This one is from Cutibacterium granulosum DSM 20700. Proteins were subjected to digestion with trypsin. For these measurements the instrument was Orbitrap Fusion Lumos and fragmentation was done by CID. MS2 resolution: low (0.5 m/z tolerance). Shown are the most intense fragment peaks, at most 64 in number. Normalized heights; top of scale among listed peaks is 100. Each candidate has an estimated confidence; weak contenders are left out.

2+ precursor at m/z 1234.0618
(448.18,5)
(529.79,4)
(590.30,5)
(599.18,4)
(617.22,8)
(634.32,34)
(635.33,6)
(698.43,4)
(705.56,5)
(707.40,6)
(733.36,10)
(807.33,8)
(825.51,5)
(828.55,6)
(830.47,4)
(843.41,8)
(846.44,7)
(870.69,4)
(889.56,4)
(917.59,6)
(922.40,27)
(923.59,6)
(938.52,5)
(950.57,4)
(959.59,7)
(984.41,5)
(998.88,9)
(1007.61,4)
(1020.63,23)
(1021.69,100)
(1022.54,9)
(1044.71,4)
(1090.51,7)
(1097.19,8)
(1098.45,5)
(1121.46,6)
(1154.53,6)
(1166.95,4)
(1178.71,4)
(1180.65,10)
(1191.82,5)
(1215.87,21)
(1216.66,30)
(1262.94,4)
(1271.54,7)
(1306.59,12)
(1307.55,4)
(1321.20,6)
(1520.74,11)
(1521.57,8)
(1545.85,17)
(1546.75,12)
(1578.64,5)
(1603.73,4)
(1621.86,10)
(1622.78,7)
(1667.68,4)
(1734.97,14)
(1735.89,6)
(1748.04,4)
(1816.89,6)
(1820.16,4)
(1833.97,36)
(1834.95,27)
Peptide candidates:
* TGDRFTEDPATDTLTLVGEGEEN - 99%
PTMs: none
Calculated mass: 2466.1034 Da
Matched intensity: 44%
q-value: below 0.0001
Source protein: Acetylglucosamine-1-phosphate uridylyltransferase (H641_03647, U1FDF3)
Position in protein: 183-205
Measured neutral mass: 2466.109 Da
Peaks accounted for:
m/z 448.18: y4
m/z 617.22: y6-NH3
m/z 634.32: y6
m/z 635.33: y6 M+1
m/z 733.36: y7
m/z 807.33: b7
m/z 846.44: y8
m/z 922.40: b8
m/z 923.59: b8 M+1
m/z 1090.51: b10
m/z 1306.59: b12
m/z 1307.55: b12 M+1
m/z 1520.74: b14
m/z 1521.57: b14 M+1
m/z 1545.85: y15
m/z 1546.75: y15 M+1
m/z 1603.73: b15-H2O
m/z 1621.86: b15
m/z 1622.78: b15 M+1
m/z 1734.97: b16
m/z 1735.89: b16 M+1
m/z 1816.89: b17-NH3
m/z 1833.97: b17
m/z 1834.95: b17 M+1